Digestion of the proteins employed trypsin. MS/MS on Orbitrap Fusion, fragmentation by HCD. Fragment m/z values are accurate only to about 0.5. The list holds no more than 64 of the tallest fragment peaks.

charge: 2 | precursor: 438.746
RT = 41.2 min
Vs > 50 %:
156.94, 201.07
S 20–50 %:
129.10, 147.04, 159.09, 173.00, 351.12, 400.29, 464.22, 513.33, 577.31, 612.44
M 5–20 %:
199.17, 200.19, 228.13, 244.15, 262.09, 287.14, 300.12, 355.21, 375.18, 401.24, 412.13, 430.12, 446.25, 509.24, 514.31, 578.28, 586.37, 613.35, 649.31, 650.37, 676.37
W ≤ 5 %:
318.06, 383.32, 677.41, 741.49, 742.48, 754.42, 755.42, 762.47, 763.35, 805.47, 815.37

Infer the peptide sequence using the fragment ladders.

The precursor sits at m/z 438.746 with charge 2+, so the neutral mass is 875.477 Da.

y-ion series, C-terminus onward, starting at 19.018 (water plus a proton):
y1 147.04: +128.02 = K/Q
y3 351.12: +204.08 = a gap that may be C + T, or F + G, or G + M(+15.99) (this step gives no order)
y4 464.22: +113.10 = L/I
y5 577.31: +113.09 = L/I
y6 676.37: +99.06 = V
y7 805.47: +129.10 = E
Last y ion to whole peptide (MH+): 71.01 = A

The b-ion series, read from the N-terminus, with a start of 1.007 (one proton):
b2 201.07: +200.06 = a gap that may be A + E, or C + P, or L/I + S, or T + V (this step gives no order)
b3 300.12: +99.05 = V

That gives AEVLL{204.08}(K/Q); these steps do not settle the rest. Any L could be I.

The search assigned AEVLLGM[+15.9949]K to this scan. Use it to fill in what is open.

The gap of 204.08 is GM[+15.9949], calculated 204.057.
The peptide's calculated mass is 875.479 Da.

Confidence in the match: confident, 99%
Identified fragments:
y1-H2O 129.10
y1 147.04
a2 173.00
b2 201.07
b3 300.12
y3 351.12
y4-H2O 446.25
y4 464.22
b5-NH3 509.24
y5 577.31
y5 iso1 578.28
y6 676.37
y6 iso1 677.41
y7 805.47